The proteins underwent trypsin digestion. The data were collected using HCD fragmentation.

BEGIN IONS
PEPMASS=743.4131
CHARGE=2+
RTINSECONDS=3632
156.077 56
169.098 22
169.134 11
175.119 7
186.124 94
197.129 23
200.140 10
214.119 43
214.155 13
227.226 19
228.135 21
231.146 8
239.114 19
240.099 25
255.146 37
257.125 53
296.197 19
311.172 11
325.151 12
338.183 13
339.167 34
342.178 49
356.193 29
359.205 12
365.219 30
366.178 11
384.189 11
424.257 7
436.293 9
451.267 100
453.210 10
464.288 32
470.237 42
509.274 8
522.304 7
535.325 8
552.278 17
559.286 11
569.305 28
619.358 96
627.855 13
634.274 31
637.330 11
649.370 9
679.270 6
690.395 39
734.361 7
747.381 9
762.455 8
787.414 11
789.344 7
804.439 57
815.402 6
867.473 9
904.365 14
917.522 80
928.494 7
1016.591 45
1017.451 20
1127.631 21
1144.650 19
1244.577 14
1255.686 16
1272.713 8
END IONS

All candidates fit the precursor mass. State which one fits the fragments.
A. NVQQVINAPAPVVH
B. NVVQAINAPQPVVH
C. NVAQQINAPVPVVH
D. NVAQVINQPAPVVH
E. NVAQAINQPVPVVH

Best fit: A
b and y ion matches: 16 for A, 5 for B, 5 for C, 8 for D and 5 for E.

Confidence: 0.99
Fragment annotation: y1 (156.077); internal-AP (169.098); internal-PV-CO (169.134); a2 (186.124); internal-PV (197.129); internal-VQ-CO (200.140); b2 (214.119); internal-VQ (228.135); y2 (255.146); internal-QQ (257.125); internal-PVV (296.197); b3-NH3 (325.151); b3 (342.178); internal-VQQ (356.193); internal-PAPV (365.219); y4 (451.267); b4-NH3 (453.210); internal-PAPVV (464.288); b4 (470.237); y5 (522.304); b5-NH3 (552.278); b5 (569.305); y6 (619.358); y7 (690.395); y8-NH3 (787.414); y8 (804.439); b8 (867.473); y9 (917.522); y10 (1016.591); y11-NH3 (1127.631); y11 (1144.650); y12-NH3 (1255.686); y12 (1272.713)